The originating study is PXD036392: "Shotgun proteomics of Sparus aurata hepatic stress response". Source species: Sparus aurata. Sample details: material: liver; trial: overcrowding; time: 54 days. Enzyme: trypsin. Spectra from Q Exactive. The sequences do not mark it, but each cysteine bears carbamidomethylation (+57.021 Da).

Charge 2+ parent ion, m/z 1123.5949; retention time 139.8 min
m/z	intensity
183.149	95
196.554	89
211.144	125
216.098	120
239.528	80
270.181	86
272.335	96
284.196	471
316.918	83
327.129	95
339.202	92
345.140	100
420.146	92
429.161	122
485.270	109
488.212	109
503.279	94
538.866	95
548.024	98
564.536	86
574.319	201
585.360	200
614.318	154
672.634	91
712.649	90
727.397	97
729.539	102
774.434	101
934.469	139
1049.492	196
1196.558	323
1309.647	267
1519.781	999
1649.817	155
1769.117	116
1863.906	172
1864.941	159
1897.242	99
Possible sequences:
* IGIVSQEPILFDCSIAENIK (99%)
Elemental formula: C100H164N24O32S
Calculated mass: 2245.1664 Da
Matched intensity: 63%
Bonds covered: 10 of 19
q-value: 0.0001
From protein: Bile salt export pump (ABCB11, A0A671Y7U9)
Protein positions: 1188-1207
Taxon: Sparus aurata
Fragment matches: 183.149 internal PI-28, 211.144 internal PI, 216.098 internal SQ, 270.181 internal GIV, 284.196 b3, 327.129 internal SQE-18, 345.140 internal SQE, 485.270 y4-18, 503.279 y4, 574.319 y5, 727.397 b7, 774.434 y7, 934.469 y8, 1049.492 y9, 1196.558 y10, 1309.647 y11, 1519.781 y13, 1863.906 y16